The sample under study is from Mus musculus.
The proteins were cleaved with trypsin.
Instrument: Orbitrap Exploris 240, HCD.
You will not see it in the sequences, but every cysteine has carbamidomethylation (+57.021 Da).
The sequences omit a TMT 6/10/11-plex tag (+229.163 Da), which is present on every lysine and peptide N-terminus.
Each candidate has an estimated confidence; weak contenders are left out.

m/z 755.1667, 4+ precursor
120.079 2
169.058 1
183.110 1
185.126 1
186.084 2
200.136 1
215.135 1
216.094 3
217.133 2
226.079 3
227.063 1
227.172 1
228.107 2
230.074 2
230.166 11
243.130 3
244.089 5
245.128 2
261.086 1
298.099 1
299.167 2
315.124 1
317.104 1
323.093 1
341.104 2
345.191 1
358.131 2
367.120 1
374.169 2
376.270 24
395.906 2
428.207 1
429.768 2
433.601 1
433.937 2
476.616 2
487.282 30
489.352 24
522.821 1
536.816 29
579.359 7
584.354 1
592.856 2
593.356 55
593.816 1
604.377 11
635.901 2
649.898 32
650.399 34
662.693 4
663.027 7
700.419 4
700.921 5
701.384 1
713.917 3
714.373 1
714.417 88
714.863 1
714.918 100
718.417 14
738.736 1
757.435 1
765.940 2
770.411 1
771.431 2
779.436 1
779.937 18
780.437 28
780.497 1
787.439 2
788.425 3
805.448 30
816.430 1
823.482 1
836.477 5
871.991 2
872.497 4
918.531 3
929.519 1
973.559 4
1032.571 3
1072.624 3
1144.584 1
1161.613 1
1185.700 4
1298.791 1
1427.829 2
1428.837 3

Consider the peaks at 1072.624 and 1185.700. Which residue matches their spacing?
The peaks are 113.076 apart, matching leucine or isoleucine (L/I) with residue mass 113.084.

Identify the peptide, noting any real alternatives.
DKGVDVIIEMLANENLSNDLK
Assignment confidence: very strong

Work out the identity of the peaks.
185.126 internal LA
186.084 internal AN
215.135 internal IE-CO
216.094 internal NE-CO
217.133 internal ML-CO
226.079 internal NE-H2O
227.172 internal II
230.074 internal ND
230.166 tag ion
243.130 internal IE
244.089 internal NE
245.128 internal ML
261.086 internal EM
299.167 internal LAN
315.124 internal ANE
317.104 internal SND
345.191 b1
358.131 internal NEN
374.169 internal IEM
376.270 y1
428.207 internal LANE
429.768 b4^2
487.282 b5^2
489.352 y2
536.816 b6^2
584.354 b7-H2O^2
593.356 b7^2
604.377 y3
649.898 b8^2
650.399 b8^2 iso1
714.417 b9^2
714.918 b9^2 iso1
718.417 y4
771.431 b10-NH3^2
779.937 b10^2
780.437 b10^2 iso1
787.439 y5-H2O
788.425 y5-NH3
805.448 y5
836.477 b11^2
871.991 b12^2
872.497 b12^2 iso1
918.531 y6
973.559 b5
1032.571 y7
1072.624 b6
1144.584 y8-NH3
1161.613 y8
1185.700 b7
1298.791 b8
1427.829 b9
1428.837 b9 iso1

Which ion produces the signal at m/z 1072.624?
m/z 1072.624 is b6: the first 6 residues (DKGVDV), charge 1+.

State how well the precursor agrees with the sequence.
The mass error is -11.5 ppm, as the calculated m/z is 755.1754.